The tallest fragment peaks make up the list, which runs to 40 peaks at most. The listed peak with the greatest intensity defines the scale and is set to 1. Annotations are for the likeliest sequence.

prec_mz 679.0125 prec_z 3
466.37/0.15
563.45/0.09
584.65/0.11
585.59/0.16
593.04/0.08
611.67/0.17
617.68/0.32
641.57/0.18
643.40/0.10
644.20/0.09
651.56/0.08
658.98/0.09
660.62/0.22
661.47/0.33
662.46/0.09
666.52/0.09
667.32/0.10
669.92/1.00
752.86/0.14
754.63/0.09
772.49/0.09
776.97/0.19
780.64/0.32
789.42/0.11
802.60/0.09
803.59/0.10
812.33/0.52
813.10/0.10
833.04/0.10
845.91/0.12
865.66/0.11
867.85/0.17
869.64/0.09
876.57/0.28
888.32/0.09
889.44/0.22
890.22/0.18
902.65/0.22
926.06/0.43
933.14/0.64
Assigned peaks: y12(2+) = 776.97, y13(2+) = 812.33, y14(2+) = 876.57, y15(2+) = 926.06, y15(3+) = 617.68, b11(2+) = 643.40, b13(2+) = 789.42, b14(2+) = 845.91, b15(2+) = 902.65, b13-18(2+) = 780.64
Ranked matches:
1) AIVQATTH[+57.0215]YQDYELIGR (likely, 70%)
Neutral mass: 2034.016 Da

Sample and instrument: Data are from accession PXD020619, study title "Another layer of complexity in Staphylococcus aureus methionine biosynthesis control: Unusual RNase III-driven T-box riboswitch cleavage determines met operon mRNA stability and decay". Origin (species): Staphylococcus aureus subsp. aureus str. Newman. Enzyme used for proteolysis: trypsin. The data were collected using CID fragmentation. MS2 resolution: low (0.5 m/z tolerance).